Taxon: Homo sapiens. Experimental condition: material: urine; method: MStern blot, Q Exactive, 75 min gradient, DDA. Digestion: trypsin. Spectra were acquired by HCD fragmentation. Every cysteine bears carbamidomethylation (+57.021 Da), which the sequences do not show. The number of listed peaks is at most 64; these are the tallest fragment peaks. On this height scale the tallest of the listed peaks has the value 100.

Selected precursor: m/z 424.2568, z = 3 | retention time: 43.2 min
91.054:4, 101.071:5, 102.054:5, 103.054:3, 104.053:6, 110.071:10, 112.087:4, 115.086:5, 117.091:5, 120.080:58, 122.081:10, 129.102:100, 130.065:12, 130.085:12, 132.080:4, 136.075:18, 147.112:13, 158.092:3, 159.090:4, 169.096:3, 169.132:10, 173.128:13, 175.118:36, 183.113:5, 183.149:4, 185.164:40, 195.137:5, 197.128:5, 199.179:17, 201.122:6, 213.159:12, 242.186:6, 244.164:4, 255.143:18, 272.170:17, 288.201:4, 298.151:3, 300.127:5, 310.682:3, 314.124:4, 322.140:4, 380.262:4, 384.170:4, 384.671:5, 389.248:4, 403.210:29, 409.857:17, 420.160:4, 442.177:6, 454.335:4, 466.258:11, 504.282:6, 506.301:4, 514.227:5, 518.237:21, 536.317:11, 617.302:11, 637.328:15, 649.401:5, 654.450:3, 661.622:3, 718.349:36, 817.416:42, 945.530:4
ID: VLLKVTVDMPR (high)
Chemical formula: C57H103N15O15S
Taxon: Homo sapiens
Observed mass: 1269.749 Da
Explained peaks:
817.416	y7
185.164	a2
718.349	y6
175.118	y1
403.210	y3
518.237	y4
255.143	y2-NH3
272.170	y2
213.159	b2
617.302	y5
104.053	imm(M)
112.087	imm(R-NH3)
454.335	b4
654.450	b6
158.092	y1-NH3